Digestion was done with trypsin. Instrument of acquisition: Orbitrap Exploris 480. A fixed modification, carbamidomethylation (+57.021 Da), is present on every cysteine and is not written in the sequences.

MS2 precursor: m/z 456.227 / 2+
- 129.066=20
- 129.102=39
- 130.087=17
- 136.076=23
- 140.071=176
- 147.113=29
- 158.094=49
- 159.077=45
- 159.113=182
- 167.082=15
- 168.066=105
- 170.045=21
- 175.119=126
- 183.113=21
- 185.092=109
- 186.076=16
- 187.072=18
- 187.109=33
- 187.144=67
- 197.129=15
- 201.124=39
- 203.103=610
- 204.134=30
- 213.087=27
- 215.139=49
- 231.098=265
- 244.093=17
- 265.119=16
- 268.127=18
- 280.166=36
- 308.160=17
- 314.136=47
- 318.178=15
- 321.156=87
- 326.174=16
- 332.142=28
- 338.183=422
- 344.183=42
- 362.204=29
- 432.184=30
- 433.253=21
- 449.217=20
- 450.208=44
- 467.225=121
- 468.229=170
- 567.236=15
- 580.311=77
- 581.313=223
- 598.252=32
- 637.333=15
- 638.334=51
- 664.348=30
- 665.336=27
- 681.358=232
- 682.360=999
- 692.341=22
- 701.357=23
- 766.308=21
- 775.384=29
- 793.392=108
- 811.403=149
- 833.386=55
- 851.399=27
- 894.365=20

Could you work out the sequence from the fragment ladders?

The neutral mass calculated from the precursor m/z 456.227 and charge 2+ is 910.439 Da.

y ions: C-terminus first, starting mass water plus a proton (19.018):
y1 175.119: +156.101 = R
y2 338.183: +163.064 = Y
y3 467.225: +129.042 = E
y4 580.311: +113.086 = L/I
y5 681.358: +101.047 = T
Remaining mass between the last y ion and MH+: 230.09 = a gap that fits E + T (order open)

b ladder, starting at 1.007 for a proton, read from the N-terminus:
b2 231.098: +230.091 = a gap that fits E + T, or M + V (order open)
b3 332.142: +101.044 = T

From these steps alone: {230.091}TLEYR. L is written for L/I.

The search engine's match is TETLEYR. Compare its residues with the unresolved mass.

TE weighs 230.090, for the gap of 230.091.
Calculated mass 910.440 Da; observed 910.439 Da.

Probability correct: 0.99
Fragment matches:
m/z 203.10: a2
m/z 338.18: y2
m/z 231.10: b2
m/z 681.36: y5
m/z 175.12: y1
m/z 467.23: y3
m/z 321.16: y2-NH3
m/z 580.31: y4
m/z 158.09: y1-NH3
m/z 314.14: b3-H2O
m/z 344.18: ETL internal
m/z 332.14: b3
m/z 213.09: b2-H2O
m/z 136.08: imm. Y
m/z 449.22: y3-H2O
m/z 326.17: ETL-H2O internal